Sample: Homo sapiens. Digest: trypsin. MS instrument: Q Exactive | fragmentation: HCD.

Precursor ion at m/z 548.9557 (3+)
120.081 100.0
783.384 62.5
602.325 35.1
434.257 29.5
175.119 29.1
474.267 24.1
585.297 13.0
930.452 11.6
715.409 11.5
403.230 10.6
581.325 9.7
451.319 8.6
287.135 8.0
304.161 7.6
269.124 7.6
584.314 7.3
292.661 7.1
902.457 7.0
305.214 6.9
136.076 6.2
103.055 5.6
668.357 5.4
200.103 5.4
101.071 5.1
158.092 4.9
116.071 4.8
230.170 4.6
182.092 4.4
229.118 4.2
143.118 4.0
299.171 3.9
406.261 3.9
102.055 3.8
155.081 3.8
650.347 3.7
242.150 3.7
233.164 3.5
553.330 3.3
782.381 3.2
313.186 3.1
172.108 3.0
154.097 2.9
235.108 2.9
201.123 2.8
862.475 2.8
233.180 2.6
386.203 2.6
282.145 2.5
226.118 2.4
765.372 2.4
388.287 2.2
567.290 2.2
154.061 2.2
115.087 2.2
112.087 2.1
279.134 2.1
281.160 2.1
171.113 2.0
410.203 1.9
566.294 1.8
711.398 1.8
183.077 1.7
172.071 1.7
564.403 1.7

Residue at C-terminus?
That is arginine (R).

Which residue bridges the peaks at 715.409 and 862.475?
A difference of 147.066 is observed; it matches phenylalanine (F), residue mass 147.068.

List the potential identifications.
(+304.21)-EFSDFIQAVER - very strong, 99%

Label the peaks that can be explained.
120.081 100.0 [immonium F]
783.384 62.5 [b4+]
602.325 35.1 [y5+]
434.257 29.5 [b1+]
175.119 29.1 [y1+]
474.267 24.1 [y4+]
585.297 13.0 [y5-NH3+]
930.452 11.6 [b5+]
715.409 11.5 [y6+]
403.230 10.6 [y3+]
581.325 9.7 [b2+]
451.319 8.6 [?]
287.135 8.0 [y2-NH3+]
304.161 7.6 [y2+]
269.124 7.6 [?]
584.314 7.3 [y5-H2O+]
292.661 7.1 [y5-H2O++]
902.457 7.0 [a5+]
305.214 6.9 [intact tag]
136.076 6.2 [?]
103.055 5.6 [?]
668.357 5.4 [b3+]
200.103 5.4 [int. QA]
101.071 5.1 [immonium Q]
158.092 4.9 [y1-NH3+]
116.071 4.8 [?]
230.170 4.6 [?]
182.092 4.4 [?]
229.118 4.2 [int. VE]
143.118 4.0 [int. AV-CO]
299.171 3.9 [int. QAV]
406.261 3.9 [a1+]
102.055 3.8 [immonium E]
155.081 3.8 [?]
650.347 3.7 [b3-H2O+]
242.150 3.7 [int. IQ]
233.164 3.5 [?]
553.330 3.3 [a2+]
782.381 3.2 [?]
313.186 3.1 [int. IQA]
172.108 3.0 [int. QA-CO]
154.097 2.9 [?]
235.108 2.9 [int. FS]
201.123 2.8 [int. VE-CO]
862.475 2.8 [y7+]
233.180 2.6 [?]
386.203 2.6 [y3-NH3+]
282.145 2.5 [?]
226.118 2.4 [?]
765.372 2.4 [b4-H2O+]
388.287 2.2 [?]
567.290 2.2 [?]
154.061 2.2 [?]
115.087 2.2 [?]
112.087 2.1 [immonium R-NH3]
279.134 2.1 [?]
281.160 2.1 [?]
171.113 2.0 [int. AV]
410.203 1.9 [?]
566.294 1.8 [?]
711.398 1.8 [?]
183.077 1.7 [?]
172.071 1.7 [?]
564.403 1.7 [?]